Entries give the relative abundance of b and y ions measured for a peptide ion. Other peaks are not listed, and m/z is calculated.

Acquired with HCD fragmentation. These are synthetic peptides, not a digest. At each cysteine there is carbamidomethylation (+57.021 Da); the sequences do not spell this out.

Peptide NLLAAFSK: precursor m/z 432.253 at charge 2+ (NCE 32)
[
• 147.113, 0.186 [y_1]
• 228.134, 0.417 [b_2]
• 234.145, 0.346 [y_2]
• 318.689, 0.021 [y_6++]
• 341.218, 0.124 [b_3]
• 375.231, 0.137 [y_7++]
• 381.213, 0.276 [y_3]
• 452.250, 0.290 [y_4]
• 483.293, 0.005 [b_5]
• 523.287, 0.637 [y_5]
• 636.372, 1.000 [y_6]
• 749.456, 0.053 [y_7]
]

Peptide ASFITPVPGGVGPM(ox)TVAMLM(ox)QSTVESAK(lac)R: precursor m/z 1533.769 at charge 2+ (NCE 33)
[
• 175.119, 0.451 [y_1]
• 306.145, 0.693 [b_3]
• 419.229, 0.521 [b_4]
• 446.272, 0.385 [y_3]
• 520.277, 0.743 [b_5]
• 533.304, 1.000 [y_4]
• 617.329, 0.455 [b_6]
• 662.347, 0.670 [y_5]
• 761.415, 0.564 [y_6]
• 862.463, 0.426 [y_7]
• 949.495, 0.495 [y_8]
• 1077.553, 0.463 [y_9]
• 1176.074, 0.570 [y_22++]
• 1224.589, 0.420 [y_10]
• 1225.608, 0.453 [y_23++]
• 1337.673, 0.416 [y_11]
• 1539.750, 0.430 [y_13]
]

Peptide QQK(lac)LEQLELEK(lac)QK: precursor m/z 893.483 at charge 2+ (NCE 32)
[
• 147.113, 0.616 [y_1]
• 257.124, 0.840 [b_2]
• 275.171, 0.218 [y_2]
• 457.241, 0.406 [b_3]
• 475.287, 0.802 [y_3]
• 604.330, 0.437 [y_4]
• 608.825, 0.403 [y_9++]
• 717.414, 0.687 [y_5]
• 765.425, 0.086 [y_11++]
• 827.426, 0.010 [b_6]
• 829.454, 0.365 [y_12++]
• 846.457, 0.710 [y_6]
• 959.541, 0.642 [y_7]
• 1087.599, 0.481 [y_8]
• 1216.642, 1.000 [y_9]
• 1329.726, 0.353 [y_10]
• 1529.842, 0.321 [y_11]
• 1639.854, 0.023 [b_12]
]

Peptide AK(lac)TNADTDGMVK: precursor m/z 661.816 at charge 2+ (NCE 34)
[
• 147.113, 0.126 [y_1]
• 246.181, 0.088 [y_2]
• 272.160, 0.557 [b_2]
• 373.208, 0.154 [b_3]
• 377.222, 0.035 [y_3]
• 434.243, 0.286 [y_4]
• 487.251, 0.027 [b_4]
• 549.270, 0.062 [y_5]
• 558.288, 0.025 [b_5]
• 626.298, 0.022 [y_11++]
• 650.318, 0.216 [y_6]
• 765.345, 0.219 [y_7]
• 836.382, 0.215 [y_8]
• 946.411, 0.010 [b_9]
• 950.425, 0.353 [y_9]
• 1051.472, 1.000 [y_10]
• 1251.589, 0.006 [y_11]
]

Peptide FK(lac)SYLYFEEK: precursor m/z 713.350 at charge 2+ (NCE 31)
[
• 147.113, 0.852 [y_1]
• 276.155, 0.306 [y_2]
• 348.192, 0.594 [b_2]
• 358.169, 0.198 [y_5++]
• 405.198, 0.219 [y_3]
• 435.224, 0.384 [b_3]
• 511.255, 0.094 [b_7++]
• 552.266, 0.357 [y_4]
• 598.287, 0.009 [b_4]
• 640.298, 0.029 [b_9++]
• 711.371, 0.151 [b_5]
• 715.330, 0.255 [y_5]
• 828.414, 0.192 [y_6]
• 991.477, 0.260 [y_7]
• 1078.509, 1.000 [y_8]
• 1150.546, 0.017 [b_8]
• 1278.625, 0.088 [y_9]
]

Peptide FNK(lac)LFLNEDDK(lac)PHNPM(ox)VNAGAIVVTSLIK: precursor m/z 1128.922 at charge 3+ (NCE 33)
[
• 147.113, 0.066 [y_1]
• 260.197, 0.090 [y_2]
• 262.119, 0.113 [b_2]
• 373.281, 0.060 [y_3]
• 460.313, 0.100 [y_4]
• 462.235, 1.000 [b_3]
• 561.361, 0.155 [y_5]
• 575.319, 0.136 [b_4]
• 660.429, 0.104 [y_6]
• 722.387, 0.078 [b_5]
• 759.497, 0.097 [y_7]
• 835.471, 0.035 [b_6]
• 872.582, 0.033 [y_8]
• 890.493, 0.071 [y_17++]
• 939.019, 0.148 [y_18++]
• 943.619, 0.018 [y_9]
• 1000.640, 0.064 [y_10]
• 1039.077, 0.045 [y_19++]
• 1071.677, 0.060 [y_11]
• 1096.591, 0.049 [y_20++]
• 1154.104, 0.028 [y_21++]
• 1185.720, 0.108 [y_12]
• 1218.626, 0.024 [y_22++]
• 1275.647, 0.070 [y_23++]
• 1284.789, 0.039 [y_13]
• 1332.189, 0.070 [y_24++]
• 1405.723, 0.090 [y_25++]
• 1462.265, 0.044 [y_26++]
• 1528.877, 0.202 [y_15]
• 1642.920, 0.049 [y_16]
• 1877.031, 0.056 [y_18]
]

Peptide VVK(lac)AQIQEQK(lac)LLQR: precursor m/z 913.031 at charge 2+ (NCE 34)
[
• 175.119, 0.362 [y_1]
• 199.144, 0.083 [b_2]
• 303.178, 0.245 [y_2]
• 399.260, 0.625 [b_3]
• 416.262, 0.332 [y_3]
• 470.297, 0.151 [b_4]
• 529.346, 0.277 [y_4]
• 598.356, 0.102 [b_5]
• 711.440, 0.066 [b_6]
• 729.462, 0.155 [y_5]
• 857.520, 0.283 [y_6]
• 968.541, 0.093 [b_8]
• 986.563, 0.454 [y_7]
• 1096.600, 0.103 [b_9]
• 1114.621, 1.000 [y_8]
• 1227.706, 0.641 [y_9]
• 1355.764, 0.552 [y_10]
• 1409.800, 0.092 [b_11]
• 1426.801, 0.870 [y_11]
• 1626.917, 0.120 [y_12]
]

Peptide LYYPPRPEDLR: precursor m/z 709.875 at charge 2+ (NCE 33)
[
• 175.119, 0.117 [y_1]
• 277.155, 0.089 [b_2]
• 288.203, 1.000 [y_2]
• 315.166, 0.012 [y_5++]
• 403.230, 0.023 [y_3]
• 440.218, 0.010 [b_3]
• 490.270, 0.045 [y_8++]
• 571.801, 0.016 [y_9++]
• 629.325, 0.021 [y_5]
• 790.425, 0.013 [b_6]
• 979.532, 0.021 [y_8]
• 1016.520, 0.029 [b_8]
• 1131.547, 0.730 [b_9]
• 1244.631, 0.020 [b_10]
]

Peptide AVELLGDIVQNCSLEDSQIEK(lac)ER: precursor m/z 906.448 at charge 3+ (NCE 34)
[
• 171.113, 0.798 [b_2]
• 175.119, 1.000 [y_1]
• 300.155, 0.755 [b_3]
• 304.162, 0.344 [y_2]
• 413.239, 0.552 [b_4]
• 504.278, 0.416 [y_3]
• 526.324, 0.230 [b_5]
• 633.320, 0.630 [y_4]
• 746.404, 0.525 [y_5]
• 874.463, 0.312 [y_6]
• 961.495, 0.590 [y_7]
• 1010.486, 0.199 [y_16++]
• 1076.522, 0.671 [y_8]
• 1205.564, 0.751 [y_9]
• 1318.649, 0.403 [y_10]
• 1405.681, 0.439 [y_11]
]

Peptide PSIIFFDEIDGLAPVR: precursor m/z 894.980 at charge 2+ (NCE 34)
[
• 175.119, 0.351 [y_1]
• 185.092, 0.643 [b_2]
• 274.187, 0.023 [y_2]
• 298.176, 0.959 [b_3]
• 371.240, 0.174 [y_3]
• 411.260, 0.223 [b_4]
• 442.277, 0.148 [y_4]
• 555.361, 0.034 [y_5]
• 558.329, 0.048 [b_5]
• 612.383, 0.979 [y_6]
• 727.410, 0.201 [y_7]
• 840.494, 0.209 [y_8]
• 949.467, 0.022 [b_8]
• 969.536, 0.364 [y_9]
• 1084.563, 0.468 [y_10]
• 1231.632, 0.765 [y_11]
• 1234.599, 0.023 [b_11]
• 1378.700, 1.000 [y_12]
• 1491.784, 0.352 [y_13]
• 1604.868, 0.073 [y_14]
• 1691.900, 0.066 [y_15]
]

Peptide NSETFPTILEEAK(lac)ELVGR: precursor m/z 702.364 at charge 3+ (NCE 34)
[
• 175.119, 0.411 [y_1]
• 202.082, 0.337 [b_2]
• 232.140, 1.000 [y_2]
• 331.125, 0.130 [b_3]
• 331.209, 0.523 [y_3]
• 387.229, 0.057 [y_6++]
• 432.173, 0.143 [b_4]
• 444.293, 0.548 [y_4]
• 573.336, 0.738 [y_5]
• 579.241, 0.132 [b_5]
• 773.452, 0.651 [y_6]
• 777.341, 0.040 [b_7]
• 844.489, 0.748 [y_7]
• 890.425, 0.126 [b_8]
• 973.531, 0.681 [y_8]
• 1102.574, 0.791 [y_9]
• 1215.658, 0.476 [y_10]
• 1328.742, 0.108 [y_11]
• 1429.790, 0.035 [y_12]
• 1526.842, 0.075 [y_13]
]

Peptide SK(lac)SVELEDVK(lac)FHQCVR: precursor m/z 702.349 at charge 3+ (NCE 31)
[
• 175.119, 0.344 [y_1]
• 274.187, 0.052 [y_2]
• 288.155, 1.000 [b_2]
• 375.187, 0.480 [b_3]
• 434.218, 0.020 [y_3]
• 573.298, 0.020 [y_8++]
• 603.298, 0.045 [b_5]
• 630.322, 0.069 [b_10++]
• 703.856, 0.050 [b_11++]
• 836.415, 0.016 [b_13++]
• 845.425, 0.031 [b_7]
• 1145.588, 0.038 [y_8]
• 1259.637, 0.006 [b_10]
]

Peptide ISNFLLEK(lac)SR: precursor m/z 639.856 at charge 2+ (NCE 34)
[
• 175.119, 0.520 [y_1]
• 201.123, 0.121 [b_2]
• 262.151, 0.074 [y_2]
• 315.166, 0.136 [b_3]
• 462.235, 0.130 [b_4]
• 462.267, 0.182 [y_3]
• 575.319, 0.015 [b_5]
• 583.314, 0.014 [y_9++]
• 591.310, 0.480 [y_4]
• 704.394, 1.000 [y_5]
• 817.478, 0.774 [y_6]
• 964.546, 0.336 [y_7]
• 1078.589, 0.298 [y_8]
• 1104.594, 0.017 [b_9]
• 1165.621, 0.418 [y_9]
]

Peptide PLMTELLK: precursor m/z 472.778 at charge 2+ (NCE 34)
[
• 147.113, 0.367 [y_1]
• 211.144, 0.539 [b_2]
• 260.197, 0.268 [y_2]
• 302.189, 0.032 [y_5++]
• 342.185, 0.093 [b_3]
• 373.281, 0.225 [y_3]
• 443.232, 0.051 [b_4]
• 502.324, 0.120 [y_4]
• 572.275, 0.170 [b_5]
• 603.371, 0.319 [y_5]
• 685.359, 0.075 [b_6]
• 734.412, 1.000 [y_6]
• 847.496, 0.657 [y_7]
]